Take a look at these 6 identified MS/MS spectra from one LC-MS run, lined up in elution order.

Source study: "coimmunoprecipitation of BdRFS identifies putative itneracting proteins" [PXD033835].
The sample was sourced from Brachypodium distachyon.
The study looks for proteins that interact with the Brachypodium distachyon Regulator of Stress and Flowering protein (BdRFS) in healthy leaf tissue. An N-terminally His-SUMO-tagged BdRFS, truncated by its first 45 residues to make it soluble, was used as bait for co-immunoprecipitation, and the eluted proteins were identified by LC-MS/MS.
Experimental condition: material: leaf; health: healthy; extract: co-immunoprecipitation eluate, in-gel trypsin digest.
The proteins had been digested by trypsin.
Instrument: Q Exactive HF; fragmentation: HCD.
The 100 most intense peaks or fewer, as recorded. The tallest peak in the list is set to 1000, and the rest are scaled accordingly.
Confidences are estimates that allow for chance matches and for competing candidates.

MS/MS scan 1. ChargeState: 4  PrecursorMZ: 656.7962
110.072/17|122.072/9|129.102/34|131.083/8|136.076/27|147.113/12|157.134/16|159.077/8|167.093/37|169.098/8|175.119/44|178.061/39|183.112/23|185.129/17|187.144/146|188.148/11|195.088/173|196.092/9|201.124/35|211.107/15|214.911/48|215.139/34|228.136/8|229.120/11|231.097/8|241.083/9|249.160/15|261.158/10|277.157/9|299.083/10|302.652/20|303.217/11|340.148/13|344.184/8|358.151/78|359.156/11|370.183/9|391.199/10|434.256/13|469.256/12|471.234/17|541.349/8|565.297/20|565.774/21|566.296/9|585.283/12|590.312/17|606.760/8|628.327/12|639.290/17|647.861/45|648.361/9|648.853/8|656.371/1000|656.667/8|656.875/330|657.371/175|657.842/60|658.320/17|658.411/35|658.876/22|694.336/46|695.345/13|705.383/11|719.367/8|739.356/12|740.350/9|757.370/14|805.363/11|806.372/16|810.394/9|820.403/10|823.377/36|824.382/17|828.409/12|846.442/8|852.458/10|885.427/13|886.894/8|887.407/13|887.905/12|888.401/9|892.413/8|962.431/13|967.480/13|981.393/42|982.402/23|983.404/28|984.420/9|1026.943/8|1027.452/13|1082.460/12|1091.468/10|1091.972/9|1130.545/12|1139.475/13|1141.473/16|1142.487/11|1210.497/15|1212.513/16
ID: TIEVEEDEESKEGEEATEGEKEK (prob. 0.90)
Modified residues: none
Backbone bonds with an ion: 9 of 22
Protein's organism: Brachypodium distachyon
Peak annotations:
- 129.102: y1-H2O
- 147.113: y1
- 187.144: a2
- 188.148: a2 iso1
- 215.139: b2
- 344.184: b3
- 590.312: y5
- 719.367: y6
- 820.403: y7
- 962.431: y17++
- 1026.943: y18++
- 1027.452: y18++ iso1
- 1082.460: y19-H2O++
- 1091.468: y19++
- 1091.972: y19++ iso1

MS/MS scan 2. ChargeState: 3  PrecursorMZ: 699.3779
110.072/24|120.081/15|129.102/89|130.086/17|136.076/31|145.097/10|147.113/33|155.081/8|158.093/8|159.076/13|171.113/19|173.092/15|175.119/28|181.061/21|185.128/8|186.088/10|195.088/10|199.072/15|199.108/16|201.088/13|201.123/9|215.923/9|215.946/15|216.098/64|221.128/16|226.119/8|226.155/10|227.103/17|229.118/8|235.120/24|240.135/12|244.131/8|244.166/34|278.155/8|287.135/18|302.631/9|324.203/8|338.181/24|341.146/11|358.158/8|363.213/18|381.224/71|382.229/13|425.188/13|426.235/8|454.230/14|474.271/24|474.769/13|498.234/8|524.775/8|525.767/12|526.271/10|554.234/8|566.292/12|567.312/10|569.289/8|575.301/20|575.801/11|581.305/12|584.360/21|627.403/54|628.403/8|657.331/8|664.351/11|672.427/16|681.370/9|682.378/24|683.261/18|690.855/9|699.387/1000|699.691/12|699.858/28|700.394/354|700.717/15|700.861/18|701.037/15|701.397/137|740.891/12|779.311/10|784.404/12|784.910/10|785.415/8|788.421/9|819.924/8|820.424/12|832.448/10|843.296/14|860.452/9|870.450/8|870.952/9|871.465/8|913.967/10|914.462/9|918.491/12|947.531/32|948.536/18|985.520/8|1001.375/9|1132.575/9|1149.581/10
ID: TPEQLHSEKVPENLIPHK (prob. 0.90)
Modified residues: none
Backbone bonds with an ion: 6 of 17
Protein's organism: Brachypodium distachyon
Peak annotations:
- 110.072: imm(H)
- 129.102: y1-H2O
- 130.086: y1-NH3
- 147.113: y1
- 171.113: a2
- 199.108: b2
- 338.181: int. LHS
- 341.146: int. PEN
- 363.213: y3-H2O
- 381.224: y3
- 382.229: y3 iso1
- 454.230: int. PENL
- 474.271: y8++
- 474.769: y8++ iso1
- 525.767: b9++
- 526.271: b9++ iso1
- 566.292: b10-H2O++
- 567.312: int. PENLI
- 569.289: b5
- 575.301: b10++
- 575.801: b10++ iso1
- 947.531: y8
- 948.536: y8 iso1
- 1132.575: b10-NH3
- 1149.581: b10

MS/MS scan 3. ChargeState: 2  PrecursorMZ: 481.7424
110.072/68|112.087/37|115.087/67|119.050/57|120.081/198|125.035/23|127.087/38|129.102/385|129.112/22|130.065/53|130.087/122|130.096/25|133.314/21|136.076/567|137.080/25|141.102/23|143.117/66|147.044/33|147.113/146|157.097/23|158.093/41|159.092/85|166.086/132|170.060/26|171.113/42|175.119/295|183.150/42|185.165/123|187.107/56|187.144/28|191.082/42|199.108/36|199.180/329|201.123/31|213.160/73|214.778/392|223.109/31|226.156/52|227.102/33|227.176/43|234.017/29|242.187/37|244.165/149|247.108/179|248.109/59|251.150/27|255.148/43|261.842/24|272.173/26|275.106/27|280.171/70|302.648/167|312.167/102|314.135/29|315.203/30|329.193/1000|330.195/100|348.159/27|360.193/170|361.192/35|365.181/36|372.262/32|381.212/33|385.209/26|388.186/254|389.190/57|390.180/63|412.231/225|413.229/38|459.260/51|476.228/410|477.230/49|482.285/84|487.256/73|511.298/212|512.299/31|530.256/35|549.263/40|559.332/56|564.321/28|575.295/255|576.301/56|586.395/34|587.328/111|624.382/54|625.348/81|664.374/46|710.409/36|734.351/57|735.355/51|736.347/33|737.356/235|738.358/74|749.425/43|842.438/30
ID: (-17.03)-QYIVM(+15.99)PGR (prob. 0.95)
Modified residues: cyclisation to pyroglutamate on the N-terminus and oxidation on M5
Backbone bonds with an ion: 5 of 7
Protein's organism: Brachypodium distachyon
Peak annotations:
- 112.087: imm(R-NH3)
- 129.112: imm(R)
- 136.076: imm(Y)
- 137.080: imm(Y) iso1
- 158.093: y1-NH3
- 175.119: y1
- 247.108: a2
- 275.106: b2
- 312.167: y3-NH3
- 329.193: y3
- 330.195: y3 iso1
- 360.193: a3
- 388.186: b3
- 389.190: b3 iso1
- 412.231: y4-CH4SO
- 459.260: a4
- 476.228: y4
- 477.230: y4 iso1
- 487.256: b4
- 511.298: y5-CH4SO
- 512.299: y5-CH4SO iso1
- 575.295: y5
- 576.301: y5 iso1
- 624.382: y6-CH4SO

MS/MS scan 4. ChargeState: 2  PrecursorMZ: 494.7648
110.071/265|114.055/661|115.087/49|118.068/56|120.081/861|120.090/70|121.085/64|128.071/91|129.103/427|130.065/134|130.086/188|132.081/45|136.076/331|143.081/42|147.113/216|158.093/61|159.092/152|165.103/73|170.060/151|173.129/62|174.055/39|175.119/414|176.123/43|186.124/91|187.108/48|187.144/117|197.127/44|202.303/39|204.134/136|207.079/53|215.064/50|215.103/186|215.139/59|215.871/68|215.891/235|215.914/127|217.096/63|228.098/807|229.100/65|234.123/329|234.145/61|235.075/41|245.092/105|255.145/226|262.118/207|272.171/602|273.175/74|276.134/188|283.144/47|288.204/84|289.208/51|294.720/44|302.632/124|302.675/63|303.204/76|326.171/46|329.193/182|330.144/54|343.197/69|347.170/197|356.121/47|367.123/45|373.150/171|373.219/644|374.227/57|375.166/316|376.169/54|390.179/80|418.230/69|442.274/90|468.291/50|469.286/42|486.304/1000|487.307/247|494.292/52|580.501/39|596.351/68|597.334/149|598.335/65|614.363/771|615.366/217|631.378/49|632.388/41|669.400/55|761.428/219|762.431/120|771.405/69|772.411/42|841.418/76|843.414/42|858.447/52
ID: (+42.01)-ANFQITPR (prob. 0.99)
Modified residues: acetylation on the N-terminus
Backbone bonds with an ion: 7 of 7
Peak annotations:
- 114.055: b1
- 120.081: imm(F)
- 121.085: imm(F) iso1
- 158.093: y1-NH3
- 175.119: y1
- 176.123: y1 iso1
- 187.144: int. IT-CO
- 197.127: int. IT-H2O
- 215.139: int. IT
- 228.098: b2
- 229.100: b2 iso1
- 234.123: int. NF-CO
- 255.145: y2-NH3
- 262.118: int. NF
- 272.171: y2
- 273.175: y2 iso1
- 276.134: int. FQ
- 343.197: int. QIT
- 347.170: a3
- 373.219: y3
- 375.166: b3
- 376.169: b3 iso1
- 390.179: int. NFQ
- 468.291: y4-H2O
- 486.304: y4
- 487.307: y4 iso1
- 596.351: y5-H2O
- 597.334: y5-NH3
- 598.335: y5-NH3 iso1
- 614.363: y5
- 615.366: y5 iso1
- 761.428: y6
- 762.431: y6 iso1
- 858.447: y7-NH3

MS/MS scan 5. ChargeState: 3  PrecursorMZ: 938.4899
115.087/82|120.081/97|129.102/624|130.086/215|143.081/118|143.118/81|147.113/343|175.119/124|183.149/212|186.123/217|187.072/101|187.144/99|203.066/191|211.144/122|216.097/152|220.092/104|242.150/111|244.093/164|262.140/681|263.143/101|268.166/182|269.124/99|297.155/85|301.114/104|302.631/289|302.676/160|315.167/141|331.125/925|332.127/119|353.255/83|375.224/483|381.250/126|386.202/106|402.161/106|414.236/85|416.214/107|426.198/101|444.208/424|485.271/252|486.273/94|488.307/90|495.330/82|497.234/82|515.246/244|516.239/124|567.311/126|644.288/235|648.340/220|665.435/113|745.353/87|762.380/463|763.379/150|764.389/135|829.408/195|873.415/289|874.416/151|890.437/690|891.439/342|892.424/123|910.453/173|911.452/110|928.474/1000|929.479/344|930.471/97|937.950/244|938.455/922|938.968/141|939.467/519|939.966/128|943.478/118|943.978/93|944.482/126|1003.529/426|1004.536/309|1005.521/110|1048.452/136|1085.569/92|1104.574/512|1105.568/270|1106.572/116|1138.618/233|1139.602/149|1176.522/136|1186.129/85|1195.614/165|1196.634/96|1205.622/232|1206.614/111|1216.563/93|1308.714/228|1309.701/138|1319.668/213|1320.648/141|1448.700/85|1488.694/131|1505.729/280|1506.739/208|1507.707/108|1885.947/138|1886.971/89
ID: SDQLAEGKVPIGIGENTTIQNC(+57.02)IIDK (prob. 0.99)
Modified residues: carbamidomethylation on C22
Backbone bonds with an ion: 21 of 25
Protein's organism: Brachypodium distachyon
Peak annotations:
- 129.102: y1-H2O
- 130.086: y1-NH3
- 147.113: y1
- 183.149: int. PI-CO
- 186.123: int. GK
- 187.072: int. EG
- 203.066: b2
- 211.144: int. PI
- 216.097: int. NT
- 242.150: int. QL
- 244.093: int. DQ
- 262.140: y2
- 263.143: y2 iso1
- 268.166: int. PIG
- 297.155: int. EGK-H2O
- 301.114: int. GEN
- 315.167: int. EGK
- 331.125: b3
- 332.127: b3 iso1
- 375.224: y3
- 381.250: int. PIGI
- 386.202: int. AEGK
- 402.161: int. GENT
- 414.236: int. EGKV
- 416.214: a4
- 426.198: b4-H2O
- 444.208: b4
- 488.307: y4
- 497.234: b5-H2O
- 515.246: b5
- 567.311: int. PIGIGE
- 644.288: b6
- 648.340: y5
- 745.353: y6-NH3
- 762.380: y6
- 763.379: y6 iso1
- 764.389: y6 iso2
- 829.408: b8
- 873.415: y7-NH3
- 874.416: y7-NH3 iso1
- 890.437: y7
- 891.439: y7 iso1
- 910.453: b9-H2O
- 911.452: b9-H2O iso1
- 928.474: b9
- 929.479: b9 iso1
- 943.478: y17++
- 943.978: y17++ iso1
- 944.482: y17++ iso2
- 1003.529: y8
- 1004.536: y8 iso1
- 1085.569: y20++
- 1104.574: y9
- 1105.568: y9 iso1
- 1106.572: y9 iso2
- 1138.618: b11
- 1205.622: y10
- 1308.714: b13
- 1319.668: y11
- 1448.700: y12
- 1488.694: y13-NH3
- 1505.729: y13
- 1506.739: y13 iso1
- 1885.947: y17

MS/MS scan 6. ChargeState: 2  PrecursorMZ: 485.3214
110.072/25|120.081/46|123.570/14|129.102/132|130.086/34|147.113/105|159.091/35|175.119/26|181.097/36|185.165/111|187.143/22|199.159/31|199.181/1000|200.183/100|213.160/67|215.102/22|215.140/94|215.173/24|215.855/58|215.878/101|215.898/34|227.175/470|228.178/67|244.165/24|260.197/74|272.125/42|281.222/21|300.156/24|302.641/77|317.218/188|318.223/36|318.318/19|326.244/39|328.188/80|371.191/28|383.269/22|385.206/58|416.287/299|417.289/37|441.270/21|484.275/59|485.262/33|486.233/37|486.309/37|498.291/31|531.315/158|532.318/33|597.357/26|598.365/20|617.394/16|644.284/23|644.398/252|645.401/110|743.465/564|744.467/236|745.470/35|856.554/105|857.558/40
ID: LLVLDVGLK (prob. 0.99)
Modified residues: none
Backbone bonds with an ion: 8 of 8
Protein's organism: Brachypodium distachyon
Peak annotations:
- 129.102: y1-H2O
- 130.086: y1-NH3
- 147.113: y1
- 185.165: int. LV-CO
- 199.181: a2
- 200.183: a2 iso1
- 213.160: int. LV
- 215.102: int. DV
- 227.175: b2
- 228.178: b2 iso1
- 260.197: y2
- 272.125: int. DVG
- 317.218: y3
- 318.223: y3 iso1
- 326.244: b3
- 328.188: int. VLD
- 385.206: int. LDVG
- 416.287: y4
- 417.289: y4 iso1
- 441.270: int. LVLD
- 531.315: y5
- 532.318: y5 iso1
- 644.398: y6
- 645.401: y6 iso1
- 743.465: y7
- 744.467: y7 iso1
- 745.470: y7 iso2
- 856.554: y8
- 857.558: y8 iso1